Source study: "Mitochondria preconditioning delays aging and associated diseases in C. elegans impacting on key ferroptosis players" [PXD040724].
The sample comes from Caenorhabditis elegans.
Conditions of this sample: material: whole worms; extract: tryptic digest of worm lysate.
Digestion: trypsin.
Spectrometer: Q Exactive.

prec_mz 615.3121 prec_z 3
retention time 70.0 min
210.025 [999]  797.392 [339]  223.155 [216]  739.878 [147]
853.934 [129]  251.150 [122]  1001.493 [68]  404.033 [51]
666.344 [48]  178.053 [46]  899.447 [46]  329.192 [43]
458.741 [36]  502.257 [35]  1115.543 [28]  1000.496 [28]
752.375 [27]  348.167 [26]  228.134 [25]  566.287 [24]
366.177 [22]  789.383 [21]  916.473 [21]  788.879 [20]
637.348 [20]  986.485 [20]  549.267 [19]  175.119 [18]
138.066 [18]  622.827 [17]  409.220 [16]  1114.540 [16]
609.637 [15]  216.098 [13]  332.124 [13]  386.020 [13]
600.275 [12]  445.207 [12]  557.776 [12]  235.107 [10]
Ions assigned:
175.12 → y1
216.10 → internal QS
223.16 → a2
235.11 → internal FS
251.15 → b2
329.19 → y3
348.17 → b3-H2O
366.18 → b3
458.74 → y9++
502.26 → y10++
557.78 → y11-NH3++
566.29 → y11++
600.28 → b5
609.64 → precursor-NH3+++
622.83 → y12++
666.34 → y13++
739.88 → y14++
788.88 → y15-NH3++
789.38 → y15-NH3++ isotope
797.39 → y15++
853.93 → y16++
899.45 → y9-NH3
916.47 → y9
986.49 → y10-NH3
1114.54 → y11-NH3
Ranked matches:
#1 HIDFSLQSPYGGGRPGR [high, 99%]
Molecular formula: C81H122N26O24 | Calculated mass: 1842.9125 Da | Mass error: +1.1 ppm | Intensity explained: 51% | Bonds covered: 10 of 16 | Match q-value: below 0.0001 | Precursor neutral mass: 1842.914 Da